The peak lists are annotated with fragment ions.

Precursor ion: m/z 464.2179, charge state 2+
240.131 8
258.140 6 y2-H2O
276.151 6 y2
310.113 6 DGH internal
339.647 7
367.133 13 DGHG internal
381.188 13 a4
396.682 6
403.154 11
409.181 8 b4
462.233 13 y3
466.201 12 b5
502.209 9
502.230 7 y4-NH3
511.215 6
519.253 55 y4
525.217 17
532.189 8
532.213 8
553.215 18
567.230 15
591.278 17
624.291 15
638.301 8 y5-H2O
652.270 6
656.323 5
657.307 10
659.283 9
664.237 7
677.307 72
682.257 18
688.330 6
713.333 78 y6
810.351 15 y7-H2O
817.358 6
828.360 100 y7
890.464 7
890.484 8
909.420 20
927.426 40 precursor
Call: VDGHGWEK
Chance of being right: 0.99
Chemical formula: C41H58N12O13
Error: -3.6 ppm
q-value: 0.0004
Source protein: Copper resistance protein B (CCNA_01016, A0A0H3C699)
Location: 153-160

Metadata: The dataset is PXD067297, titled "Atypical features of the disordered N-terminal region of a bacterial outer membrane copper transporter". The biological material was derived from Caulobacter vibrioides NA1000. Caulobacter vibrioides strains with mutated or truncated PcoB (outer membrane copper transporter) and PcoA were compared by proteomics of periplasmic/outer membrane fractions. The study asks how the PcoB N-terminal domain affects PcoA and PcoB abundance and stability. Conditions of this sample: strain: NA1000; medium: PYE. Proteins were cut into peptides with trypsin. Measurements were performed with timsTOF Pro as the instrument.